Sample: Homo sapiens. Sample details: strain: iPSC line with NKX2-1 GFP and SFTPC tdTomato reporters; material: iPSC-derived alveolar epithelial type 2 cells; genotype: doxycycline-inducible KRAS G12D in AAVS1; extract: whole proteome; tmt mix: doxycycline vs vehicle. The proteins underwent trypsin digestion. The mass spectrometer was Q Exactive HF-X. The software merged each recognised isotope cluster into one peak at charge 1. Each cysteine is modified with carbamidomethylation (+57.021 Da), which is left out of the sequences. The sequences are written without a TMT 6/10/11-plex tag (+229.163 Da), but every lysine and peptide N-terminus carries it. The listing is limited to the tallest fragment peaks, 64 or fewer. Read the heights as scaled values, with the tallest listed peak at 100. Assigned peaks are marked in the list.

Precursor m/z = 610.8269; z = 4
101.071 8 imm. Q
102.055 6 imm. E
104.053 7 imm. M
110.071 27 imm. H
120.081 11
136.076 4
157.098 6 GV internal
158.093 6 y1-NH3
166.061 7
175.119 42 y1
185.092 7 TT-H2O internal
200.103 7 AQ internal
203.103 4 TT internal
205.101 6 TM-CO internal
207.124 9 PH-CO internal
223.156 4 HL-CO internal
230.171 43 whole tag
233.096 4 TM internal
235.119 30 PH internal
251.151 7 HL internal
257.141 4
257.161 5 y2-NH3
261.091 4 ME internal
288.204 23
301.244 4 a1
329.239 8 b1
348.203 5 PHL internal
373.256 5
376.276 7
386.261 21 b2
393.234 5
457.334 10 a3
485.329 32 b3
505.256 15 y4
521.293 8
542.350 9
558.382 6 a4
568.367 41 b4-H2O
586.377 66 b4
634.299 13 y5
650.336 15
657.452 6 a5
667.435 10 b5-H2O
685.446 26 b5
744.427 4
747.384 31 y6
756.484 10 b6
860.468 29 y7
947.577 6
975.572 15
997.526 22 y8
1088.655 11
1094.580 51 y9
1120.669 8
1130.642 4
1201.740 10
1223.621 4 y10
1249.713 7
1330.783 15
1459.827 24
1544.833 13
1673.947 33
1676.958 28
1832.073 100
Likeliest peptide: VGVTVAQTTMEPHLLEACVR (confidence 99%)
Modifications: only the fixed ones | Chemical formula: C102[13C]4H179N28[15N]O32S2 | Calculated mass: 2439.2817 Da | Precursor mass error: -1.3 ppm | Intensity explained: 63% | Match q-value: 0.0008 | From protein: Glutamine--tRNA ligase (QARS1, P47897) | Residues: 539-558 | Order not shown by the fragments: Q7-M10, A17-V19